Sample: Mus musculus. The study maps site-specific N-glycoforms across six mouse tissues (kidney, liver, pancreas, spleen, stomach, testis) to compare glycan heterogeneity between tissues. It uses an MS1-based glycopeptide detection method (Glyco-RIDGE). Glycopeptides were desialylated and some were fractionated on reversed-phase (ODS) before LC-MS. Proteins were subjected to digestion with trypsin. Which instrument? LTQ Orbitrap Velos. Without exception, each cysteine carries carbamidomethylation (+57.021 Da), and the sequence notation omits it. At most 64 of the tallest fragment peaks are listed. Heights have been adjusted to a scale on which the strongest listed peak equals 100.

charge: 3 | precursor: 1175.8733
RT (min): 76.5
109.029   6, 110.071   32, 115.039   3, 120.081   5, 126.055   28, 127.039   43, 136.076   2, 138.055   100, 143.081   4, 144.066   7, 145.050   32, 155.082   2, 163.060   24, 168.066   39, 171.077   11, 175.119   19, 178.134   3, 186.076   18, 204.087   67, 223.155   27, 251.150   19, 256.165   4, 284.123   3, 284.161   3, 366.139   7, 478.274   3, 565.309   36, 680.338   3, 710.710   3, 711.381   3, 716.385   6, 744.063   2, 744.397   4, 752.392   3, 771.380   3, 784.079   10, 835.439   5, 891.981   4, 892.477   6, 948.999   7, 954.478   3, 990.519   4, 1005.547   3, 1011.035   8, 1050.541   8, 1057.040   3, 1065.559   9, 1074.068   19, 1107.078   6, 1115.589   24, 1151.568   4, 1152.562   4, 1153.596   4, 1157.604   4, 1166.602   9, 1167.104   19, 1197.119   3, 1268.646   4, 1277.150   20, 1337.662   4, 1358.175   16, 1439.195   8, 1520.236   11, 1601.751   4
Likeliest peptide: HIN(+1378.48)LTTLSVAGGFRDYQVR
Estimated confidence: good
Modifications: an N-glycan of composition HexNAc2Hex6 on N3 | Chemical formula: C147H237N31O68 | Mass error: -1.7 ppm | Backbone bonds with an ion: 7 of 18 | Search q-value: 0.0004 | Protein match: GPI inositol-deacylase (Pgap1, Q3UUQ7) | Protein positions: 232-250 | Organism: Mus musculus | Stretches of unproven order: T5-R14, Y16-V18
Peak assignments:
138.055 ox HexNAc fragment
204.087 ox HexNAc
168.066 ox HexNAc-2H2O
565.309 y(4)
110.071 imm(H)
223.155 a(2)
1277.150 Y2²⁺
1074.068 Y0²⁺
175.119 y(1)
251.150 b(2)
186.076 ox HexNAc-H2O
1358.175 Y3²⁺
1520.236 Y5²⁺
784.079 Y1³⁺
1439.195 Y4²⁺
144.066 ox HexNAc fragment
948.999 y(17)²⁺
366.139 ox HexHexNAc
892.477 y(16)²⁺ 13C
716.385 Y0³⁺
835.439 y(15)²⁺
120.081 imm(F)
891.981 y(16)²⁺
1152.562 y(10)-NH3 13C
1337.662 y(12)-NH3
1151.568 y(10)-NH3
1005.547 y(18)²⁺
680.338 y(5)
478.274 b(4)
136.076 imm(Y)